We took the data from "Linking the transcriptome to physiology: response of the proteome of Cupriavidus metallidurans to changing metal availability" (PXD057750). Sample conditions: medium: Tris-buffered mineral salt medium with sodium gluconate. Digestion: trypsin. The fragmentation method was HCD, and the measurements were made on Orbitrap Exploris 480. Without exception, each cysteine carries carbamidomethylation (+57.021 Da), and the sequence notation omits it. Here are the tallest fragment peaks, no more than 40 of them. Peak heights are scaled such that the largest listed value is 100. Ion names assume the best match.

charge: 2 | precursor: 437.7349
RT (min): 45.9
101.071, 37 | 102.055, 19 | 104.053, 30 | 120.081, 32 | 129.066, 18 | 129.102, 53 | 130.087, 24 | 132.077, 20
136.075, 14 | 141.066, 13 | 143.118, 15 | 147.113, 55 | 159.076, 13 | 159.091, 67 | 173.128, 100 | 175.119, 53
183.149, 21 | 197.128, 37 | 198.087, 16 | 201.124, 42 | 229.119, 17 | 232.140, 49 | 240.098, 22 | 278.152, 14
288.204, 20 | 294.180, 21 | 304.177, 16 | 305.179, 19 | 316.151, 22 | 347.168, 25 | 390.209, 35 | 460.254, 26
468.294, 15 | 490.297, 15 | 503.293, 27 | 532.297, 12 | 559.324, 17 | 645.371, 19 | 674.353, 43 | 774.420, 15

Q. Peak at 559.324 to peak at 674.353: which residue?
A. Observed difference: 115.029. Matching residue: aspartate (D). Residue mass: 115.027.

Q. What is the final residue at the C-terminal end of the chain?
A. Arginine (R).

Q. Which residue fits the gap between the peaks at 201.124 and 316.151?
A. Measured gap 115.027 versus residue mass 115.027: a match to aspartate (D).

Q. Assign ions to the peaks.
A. 175.119 [y(1)] | 232.140 [y(2)] | 347.168 [y(3)] | 460.254 [y(4)] | 559.324 [y(5)] | 674.353 [y(6)] | 201.124 [b(2)] | 316.151 [b(3)] | 173.128 [a(2)]

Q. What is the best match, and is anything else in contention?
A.
- SLDVLN[Deamidated]GR [99%]

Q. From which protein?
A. Leucine/isoleucine/valine transporter subunit, ATP-binding component of ABC superfamily (livG5, Q1LHI4), residues 122 to 129.